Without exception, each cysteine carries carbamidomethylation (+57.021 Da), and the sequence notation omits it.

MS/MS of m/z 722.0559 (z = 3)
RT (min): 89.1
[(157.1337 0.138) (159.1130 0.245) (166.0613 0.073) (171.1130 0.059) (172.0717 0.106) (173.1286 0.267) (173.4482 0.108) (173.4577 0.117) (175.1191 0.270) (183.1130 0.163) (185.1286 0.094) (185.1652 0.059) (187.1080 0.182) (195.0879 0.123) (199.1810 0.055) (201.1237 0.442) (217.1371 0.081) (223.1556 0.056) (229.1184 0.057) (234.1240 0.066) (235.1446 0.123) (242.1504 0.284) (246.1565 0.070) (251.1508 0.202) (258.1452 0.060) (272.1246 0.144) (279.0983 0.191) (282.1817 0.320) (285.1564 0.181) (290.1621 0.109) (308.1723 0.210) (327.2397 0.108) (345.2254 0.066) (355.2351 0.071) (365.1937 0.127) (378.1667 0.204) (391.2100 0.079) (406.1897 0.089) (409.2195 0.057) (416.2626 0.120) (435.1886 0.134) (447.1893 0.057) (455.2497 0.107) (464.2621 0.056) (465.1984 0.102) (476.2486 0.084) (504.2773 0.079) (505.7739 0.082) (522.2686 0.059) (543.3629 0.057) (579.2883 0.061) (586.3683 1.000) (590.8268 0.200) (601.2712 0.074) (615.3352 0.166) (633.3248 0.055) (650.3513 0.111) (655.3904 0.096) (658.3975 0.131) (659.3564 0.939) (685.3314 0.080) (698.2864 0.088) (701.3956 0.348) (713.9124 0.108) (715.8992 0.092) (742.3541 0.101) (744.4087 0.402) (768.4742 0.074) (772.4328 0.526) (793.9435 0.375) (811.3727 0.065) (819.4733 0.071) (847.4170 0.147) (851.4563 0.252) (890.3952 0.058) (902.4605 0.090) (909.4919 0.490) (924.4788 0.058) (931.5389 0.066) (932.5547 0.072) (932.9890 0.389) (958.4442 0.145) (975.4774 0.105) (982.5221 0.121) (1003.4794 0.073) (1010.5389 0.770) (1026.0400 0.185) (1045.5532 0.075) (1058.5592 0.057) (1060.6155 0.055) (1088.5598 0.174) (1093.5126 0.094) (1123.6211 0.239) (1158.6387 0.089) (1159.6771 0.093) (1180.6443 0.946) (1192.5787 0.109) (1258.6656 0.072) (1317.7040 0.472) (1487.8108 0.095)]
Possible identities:
#1 ISVYDVGIHGITHADGLAVAR [confident]
Modifications: none | Share of listed intensity explained: 73% | Bonds covered: 19 of 20 | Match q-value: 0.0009 | Source protein: Probable D-serine dehydratase (dsdA, Q8RFX6) | Location: 321-341
Assignments: 157.1337 [internal LA-CO], 159.1130 [internal SV-CO], 171.1130 [internal GI], 173.1286 [a(2)], 175.1191 [y(1)], 183.1130 [b(2)-H2O], 185.1286 [internal LA], 187.1080 [internal SV], 195.0879 [internal HG], 201.1237 [b(2)], 223.1556 [internal IH-CO], 242.1504 [internal GLA], 246.1565 [y(2)], 251.1508 [internal IH], 272.1246 [internal DVG], 279.0983 [internal YD], 282.1817 [b(3)-H2O], 308.1723 [internal GIH], 345.2254 [y(3)], 355.2351 [internal LAVA], 365.1937 [internal GIHG], 378.1667 [internal VYD], 409.2195 [internal HGIT], 416.2626 [y(4)], 435.1886 [internal YDVG], 455.2497 [y(9) 2+], 465.1984 [internal SVYD], 505.7739 [y(10) 2+], 586.3683 [y(6)], 590.8268 [y(12) 2+], 650.3513 [y(13)-H2O 2+], 659.3564 [y(13) 2+], 701.3956 [y(7)], 715.8992 [y(14) 2+], 744.4087 [y(15) 2+], 772.4328 [y(8)], 793.9435 [y(16) 2+], 851.4563 [y(17) 2+], 909.4919 [y(9)], 924.4788 [y(18)-NH3 2+], 932.9890 [y(18) 2+], 982.5221 [y(19) 2+], 1010.5389 [y(10)], 1026.0400 [y(20) 2+], 1123.6211 [y(11)], 1180.6443 [y(12)], 1317.7040 [y(13)], 1487.8108 [y(15)]

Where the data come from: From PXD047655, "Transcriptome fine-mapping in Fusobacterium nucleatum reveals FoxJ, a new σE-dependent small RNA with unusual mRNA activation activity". The biological material was derived from Fusobacterium nucleatum subsp. nucleatum ATCC 23726. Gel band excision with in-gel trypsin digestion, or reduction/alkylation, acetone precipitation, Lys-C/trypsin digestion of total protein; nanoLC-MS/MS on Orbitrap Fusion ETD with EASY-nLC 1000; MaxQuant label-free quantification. Recorded for this sample: strain: ATCC 23726; material: cells; genome: NZ_CP028109.1. Proteins were cut into peptides with trypsin. Fragment spectra were generated by HCD and measured on Orbitrap Fusion.